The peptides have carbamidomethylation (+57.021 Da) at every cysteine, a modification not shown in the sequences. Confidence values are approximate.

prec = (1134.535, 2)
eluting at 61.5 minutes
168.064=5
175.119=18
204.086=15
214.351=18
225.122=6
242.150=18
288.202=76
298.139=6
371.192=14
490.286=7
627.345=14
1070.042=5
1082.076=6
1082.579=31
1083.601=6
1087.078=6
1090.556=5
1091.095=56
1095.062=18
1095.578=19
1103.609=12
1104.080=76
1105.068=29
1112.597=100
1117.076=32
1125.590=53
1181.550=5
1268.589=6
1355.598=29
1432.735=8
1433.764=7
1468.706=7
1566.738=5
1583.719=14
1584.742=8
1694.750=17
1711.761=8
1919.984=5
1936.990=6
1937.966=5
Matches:
#1 LQESVQDLSSFDEYHTEIK	confident, 99%
PTMs: none; Chemical formula: C99H150N24O37; Share of listed intensity explained: 19%; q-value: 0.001; From protein: ATPase V1 complex subunit H C-terminal domain-containing protein (DPMN_183171, A0A9D4I3D5); Observed mass: 2267.055 Da
Matched peaks: 490.286 is y4, 627.345 is y5, 1181.550 is y9, 1268.589 is y10, 1355.598 is y11, 1468.706 is y12, 1583.719 is y13, 1711.761 is y14, 242.150 is b2, 371.192 is b3, 1694.750 is y14-NH3, 225.122 is b2-NH3

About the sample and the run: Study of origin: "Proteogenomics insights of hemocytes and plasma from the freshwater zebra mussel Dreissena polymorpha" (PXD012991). The specimen is from Dreissena polymorpha. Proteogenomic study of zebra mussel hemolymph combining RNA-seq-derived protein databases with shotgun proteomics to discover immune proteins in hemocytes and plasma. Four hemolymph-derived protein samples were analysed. enzyme=trypsin. Spectra were acquired on Q Exactive.